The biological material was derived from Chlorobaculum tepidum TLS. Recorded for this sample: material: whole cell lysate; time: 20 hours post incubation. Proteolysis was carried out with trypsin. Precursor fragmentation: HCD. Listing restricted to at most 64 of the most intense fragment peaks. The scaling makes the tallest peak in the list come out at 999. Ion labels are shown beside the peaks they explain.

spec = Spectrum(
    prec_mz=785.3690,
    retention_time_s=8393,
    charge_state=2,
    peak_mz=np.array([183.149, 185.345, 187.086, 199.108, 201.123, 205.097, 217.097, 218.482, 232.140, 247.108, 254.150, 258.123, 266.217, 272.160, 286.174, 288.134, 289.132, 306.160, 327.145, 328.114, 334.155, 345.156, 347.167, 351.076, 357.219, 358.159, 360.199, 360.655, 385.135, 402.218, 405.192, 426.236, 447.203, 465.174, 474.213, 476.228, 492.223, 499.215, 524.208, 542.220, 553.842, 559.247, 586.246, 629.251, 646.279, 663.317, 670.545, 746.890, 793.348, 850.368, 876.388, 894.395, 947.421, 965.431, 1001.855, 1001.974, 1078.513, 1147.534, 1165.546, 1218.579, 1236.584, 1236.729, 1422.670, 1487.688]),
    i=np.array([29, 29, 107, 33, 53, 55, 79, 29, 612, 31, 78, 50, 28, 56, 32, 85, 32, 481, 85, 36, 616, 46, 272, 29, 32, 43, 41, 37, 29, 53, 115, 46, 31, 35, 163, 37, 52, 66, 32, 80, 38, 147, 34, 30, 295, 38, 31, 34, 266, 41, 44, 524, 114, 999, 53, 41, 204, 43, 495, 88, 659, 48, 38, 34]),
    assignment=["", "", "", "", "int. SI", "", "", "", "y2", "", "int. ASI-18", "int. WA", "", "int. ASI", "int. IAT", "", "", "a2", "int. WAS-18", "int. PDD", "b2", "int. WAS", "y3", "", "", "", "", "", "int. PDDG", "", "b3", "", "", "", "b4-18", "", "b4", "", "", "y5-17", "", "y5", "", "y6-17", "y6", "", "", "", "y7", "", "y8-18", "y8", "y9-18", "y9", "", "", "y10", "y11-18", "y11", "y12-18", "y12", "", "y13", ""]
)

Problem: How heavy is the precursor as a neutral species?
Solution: From (m/z − 1.00728) × 2 we get 1568.723 Da.

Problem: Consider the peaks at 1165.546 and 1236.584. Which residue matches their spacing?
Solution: Between the peaks lies a gap of 71.038, matching alanine (A), for which the residue mass is 71.037.

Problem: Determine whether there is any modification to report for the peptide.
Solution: Nope.

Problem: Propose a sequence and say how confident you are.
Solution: FWASIATFSPDDGR, very strong

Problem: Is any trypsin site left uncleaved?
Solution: Zero.